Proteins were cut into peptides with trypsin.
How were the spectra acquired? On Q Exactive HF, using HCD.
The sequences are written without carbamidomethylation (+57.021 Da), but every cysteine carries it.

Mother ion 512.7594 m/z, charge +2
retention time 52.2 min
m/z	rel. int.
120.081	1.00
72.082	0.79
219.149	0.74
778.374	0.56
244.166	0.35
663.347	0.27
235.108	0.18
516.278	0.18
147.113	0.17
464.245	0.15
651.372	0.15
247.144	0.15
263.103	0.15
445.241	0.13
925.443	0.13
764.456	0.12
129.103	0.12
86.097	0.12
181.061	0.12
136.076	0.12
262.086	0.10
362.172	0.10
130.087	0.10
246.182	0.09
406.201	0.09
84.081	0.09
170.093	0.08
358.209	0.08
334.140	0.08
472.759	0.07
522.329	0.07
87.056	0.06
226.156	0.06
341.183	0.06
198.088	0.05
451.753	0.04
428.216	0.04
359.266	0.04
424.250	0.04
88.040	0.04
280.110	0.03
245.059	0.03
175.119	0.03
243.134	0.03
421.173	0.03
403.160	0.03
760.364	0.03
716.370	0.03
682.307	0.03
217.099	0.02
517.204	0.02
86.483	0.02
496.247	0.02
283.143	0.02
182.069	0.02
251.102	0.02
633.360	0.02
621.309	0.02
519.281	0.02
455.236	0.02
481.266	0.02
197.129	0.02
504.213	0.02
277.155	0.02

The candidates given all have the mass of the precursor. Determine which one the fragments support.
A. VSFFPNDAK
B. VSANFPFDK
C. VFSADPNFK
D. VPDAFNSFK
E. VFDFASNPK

VFDFASNPK (E). For the b and y ions, the match counts are 2 for A, 2 for B, 4 for C, 3 for D and 10 for E.

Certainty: 99%
Peaks accounted for: 72.082 -> imm. V, 84.081 -> imm. K-NH3, 87.056 -> imm. N, 88.040 -> imm. D, 120.081 -> imm. F, 129.103 -> y(1)-H2O, 130.087 -> y(1)-NH3, 147.113 -> y(1), 219.149 -> a(2), 226.156 -> y(2)-H2O, 235.108 -> FD-CO internal, 244.166 -> y(2), 247.144 -> b(2), 263.103 -> FD internal, 334.140 -> DFA internal, 341.183 -> y(3)-NH3, 358.209 -> y(3), 362.172 -> b(3), 421.173 -> DFAS internal, 428.216 -> y(4)-NH3, 445.241 -> y(4), 516.278 -> y(5), 663.347 -> y(6), 760.364 -> y(7)-H2O, 778.374 -> y(7), 925.443 -> y(8)
Probable co-eluting peptide: NM[+15.9949]LEYIVK [z=2] - 246.182 -> y(2), 262.086 -> b(2), 359.266 -> y(3), 504.213 -> b(4), 522.329 -> y(4), 651.372 -> y(5), 764.456 -> y(6)